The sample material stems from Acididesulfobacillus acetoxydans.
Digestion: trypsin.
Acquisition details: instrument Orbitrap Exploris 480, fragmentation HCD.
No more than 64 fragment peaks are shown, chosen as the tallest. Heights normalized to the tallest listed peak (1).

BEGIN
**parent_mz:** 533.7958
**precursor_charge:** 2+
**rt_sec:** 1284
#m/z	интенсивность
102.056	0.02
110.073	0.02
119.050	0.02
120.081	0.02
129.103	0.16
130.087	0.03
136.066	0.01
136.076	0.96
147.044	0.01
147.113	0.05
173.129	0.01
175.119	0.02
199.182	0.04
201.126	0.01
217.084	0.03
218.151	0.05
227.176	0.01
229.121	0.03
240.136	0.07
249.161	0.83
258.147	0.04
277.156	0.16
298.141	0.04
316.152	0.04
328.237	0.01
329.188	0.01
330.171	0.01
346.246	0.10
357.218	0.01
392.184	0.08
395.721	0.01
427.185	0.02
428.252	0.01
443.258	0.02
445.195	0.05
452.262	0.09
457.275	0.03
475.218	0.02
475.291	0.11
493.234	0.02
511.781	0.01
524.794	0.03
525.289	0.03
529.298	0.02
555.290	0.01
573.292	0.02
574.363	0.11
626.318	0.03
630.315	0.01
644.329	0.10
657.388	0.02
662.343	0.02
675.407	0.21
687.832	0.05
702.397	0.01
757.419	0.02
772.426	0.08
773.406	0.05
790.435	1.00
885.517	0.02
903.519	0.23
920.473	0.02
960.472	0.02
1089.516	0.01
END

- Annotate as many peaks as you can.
  102.06	imm(E)
129.10	y1-H2O
130.09	y1-NH3
136.08	imm(Y)
147.11	y1
201.13	y2-NH3
217.08	int. DT
218.15	y2
229.12	int. LD
240.14	int. EK-H2O
249.16	a2
258.15	int. EK
277.16	b2
298.14	int. DTV-H2O
316.15	int. DTV
328.24	y3-H2O
330.17	int. LDT
346.25	y3
357.22	int. VEK
392.18	b3
395.72	y7++
428.25	int. VEKA
443.26	y8-H2O++
445.20	int. DTVE
452.26	y8++
457.28	y4-H2O
475.22	b4-H2O
475.29	y4
493.23	b4
524.79	precursor-H2O++
574.36	y5
675.41	y6
772.43	y7-H2O
773.41	y7-NH3
790.44	y7
885.52	y8-H2O
903.52	y8
920.47	b8

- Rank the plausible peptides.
  YLDTVEKAK
Probability correct: 99%
Runners-up: none

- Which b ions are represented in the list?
  b2, b3, b4 and b8.

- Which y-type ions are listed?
  y1, y2, y3, y4, y5, y6, y7 and y8.